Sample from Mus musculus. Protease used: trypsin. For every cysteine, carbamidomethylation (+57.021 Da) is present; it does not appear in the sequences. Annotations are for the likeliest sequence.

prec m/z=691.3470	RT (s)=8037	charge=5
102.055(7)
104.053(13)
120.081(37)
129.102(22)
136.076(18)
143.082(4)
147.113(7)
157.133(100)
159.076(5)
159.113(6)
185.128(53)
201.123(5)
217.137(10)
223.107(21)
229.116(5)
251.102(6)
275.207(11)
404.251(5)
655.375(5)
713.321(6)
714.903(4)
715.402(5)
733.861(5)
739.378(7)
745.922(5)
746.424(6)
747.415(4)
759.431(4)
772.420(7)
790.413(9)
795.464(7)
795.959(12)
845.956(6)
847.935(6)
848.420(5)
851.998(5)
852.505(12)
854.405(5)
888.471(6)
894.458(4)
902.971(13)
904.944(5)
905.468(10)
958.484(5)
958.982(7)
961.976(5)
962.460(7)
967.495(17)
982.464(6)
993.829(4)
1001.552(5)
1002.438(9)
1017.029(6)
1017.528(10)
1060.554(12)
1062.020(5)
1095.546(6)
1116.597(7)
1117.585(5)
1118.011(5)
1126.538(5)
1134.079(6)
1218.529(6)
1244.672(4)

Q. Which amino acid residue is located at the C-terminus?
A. Lysine (K)

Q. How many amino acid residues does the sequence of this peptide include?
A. Peptide length = 30 residues.

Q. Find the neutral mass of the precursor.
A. 3451.699 Da, where the mass equals 5 times (m/z − 1.00728).

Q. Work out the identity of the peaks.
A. 147.11 is y1 | 404.25 is y3 | 759.43 is y6 | 888.47 is y7 | 1001.55 is y8 | 1116.60 is y9 | 1244.67 is y10 | 714.90 is y12^2 | 772.42 is y13^2 | 845.96 is y14^2 | 902.97 is y15^2 | 967.50 is y16^2 | 1017.03 is y17^2 | 1060.55 is y18^2 | 1134.08 is y19^2 | 993.83 is y25^3 | 185.13 is b2 | 129.10 is y1-H2O | 894.46 is y15-NH3^2 | 958.48 is y16-H2O^2 | 958.98 is y16-NH3^2 | 157.13 is a2 | 159.08 is int AS | 201.12 is int VE-CO | 229.12 is int VE | 713.32 is int PSHEYV | 102.06 is E immonium | 104.05 is M immonium | 120.08 is F immonium | 136.08 is Y immonium | 715.40 is y12^2 iso1 | 1017.53 is y17^2 iso1

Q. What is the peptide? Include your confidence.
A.
- AIASMPSHEYVFSVENFDALKDIENQLKEK [0.98]

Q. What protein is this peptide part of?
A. Integrin alpha-X (Itgax, Q9QXH4), residues 304 to 333.

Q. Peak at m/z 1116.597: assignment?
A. The peak at m/z 1116.597 belongs to y9, i.e. the last 9 residues (DIENQLKEK), charge 1+.

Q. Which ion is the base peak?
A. mz=157.133; ion=a2; description=the first 2 residues (AI), charge 1+, minus CO

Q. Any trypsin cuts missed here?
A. 2; cleavage was missed after K21 and K28.